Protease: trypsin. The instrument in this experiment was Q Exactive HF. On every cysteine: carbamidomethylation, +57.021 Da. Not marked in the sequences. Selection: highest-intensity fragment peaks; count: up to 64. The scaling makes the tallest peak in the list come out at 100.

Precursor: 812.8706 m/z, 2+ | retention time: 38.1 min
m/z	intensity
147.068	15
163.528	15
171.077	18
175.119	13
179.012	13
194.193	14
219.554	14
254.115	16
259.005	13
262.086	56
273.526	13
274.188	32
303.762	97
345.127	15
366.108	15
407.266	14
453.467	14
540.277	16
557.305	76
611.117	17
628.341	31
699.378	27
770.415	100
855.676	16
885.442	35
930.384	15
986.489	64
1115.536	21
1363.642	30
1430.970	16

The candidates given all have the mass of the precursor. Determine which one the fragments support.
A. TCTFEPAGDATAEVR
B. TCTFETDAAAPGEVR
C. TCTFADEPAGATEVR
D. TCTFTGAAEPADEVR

TCTFETDAAAPGEVR, listed as B.

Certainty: firm
Assigned peaks:
ion	m/z
y8	770.415
y5	557.305
y10	986.489
b2	262.086
y9	885.442
y2	274.188
y6	628.341
y13	1363.642
y7	699.378
y11	1115.536
y5-NH3	540.277
b3-H2O	345.127
y1	175.119